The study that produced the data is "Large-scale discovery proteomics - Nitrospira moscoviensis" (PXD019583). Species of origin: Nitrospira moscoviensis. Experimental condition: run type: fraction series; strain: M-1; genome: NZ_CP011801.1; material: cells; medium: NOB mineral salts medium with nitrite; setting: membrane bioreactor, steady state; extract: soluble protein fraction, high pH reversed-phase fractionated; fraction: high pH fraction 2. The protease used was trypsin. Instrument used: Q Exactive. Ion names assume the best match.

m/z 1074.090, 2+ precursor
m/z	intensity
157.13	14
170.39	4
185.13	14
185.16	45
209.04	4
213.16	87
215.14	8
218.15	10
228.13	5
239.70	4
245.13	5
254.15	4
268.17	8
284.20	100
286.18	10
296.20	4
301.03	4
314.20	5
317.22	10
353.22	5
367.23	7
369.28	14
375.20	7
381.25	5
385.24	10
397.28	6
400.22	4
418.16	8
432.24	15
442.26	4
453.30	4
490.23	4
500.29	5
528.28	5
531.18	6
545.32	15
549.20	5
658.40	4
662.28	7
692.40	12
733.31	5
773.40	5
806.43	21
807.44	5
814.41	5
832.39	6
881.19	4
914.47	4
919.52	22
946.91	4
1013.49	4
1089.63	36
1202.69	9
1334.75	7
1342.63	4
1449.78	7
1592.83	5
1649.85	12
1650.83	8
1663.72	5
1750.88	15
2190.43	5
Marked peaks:
| m/z | ion |
|---|---|
| 218.15 | y2+ |
| 317.22 | y3+ |
| 432.24 | y4+ |
| 545.32 | y5+ |
| 692.40 | y6+ |
| 806.43 | y7+ |
| 919.52 | y8+ |
| 1089.63 | y10+ |
| 1202.69 | y11+ |
| 1592.83 | y15+ |
| 1649.85 | y16+ |
| 1750.88 | y17+ |
| 213.16 | b2+ |
| 284.20 | b3+ |
| 397.28 | b4+ |
| 814.41 | b9+ |
| 185.16 | a2+ |
| 369.28 | a4+ |
| 157.13 | int(IA-CO) |
| 185.13 | int(IA) |
| 215.14 | int(IT) |
| 228.13 | int(LN) |
| 245.13 | int(MI) |
| 286.18 | int(AIT) |
| 375.20 | int(LNF) |
Proposed peptide: VIAITGGSDMIGILNFLDVAK [0.99]
Mods: none; Calculated monoisotopic mass: 2146.1708 Da; Cleavages seen: 15 of 20; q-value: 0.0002; Protein match: Signal transduction response regulator, receiver domain (NITMOv2_0172, A0A0K2G7M4); Position in protein: 76-96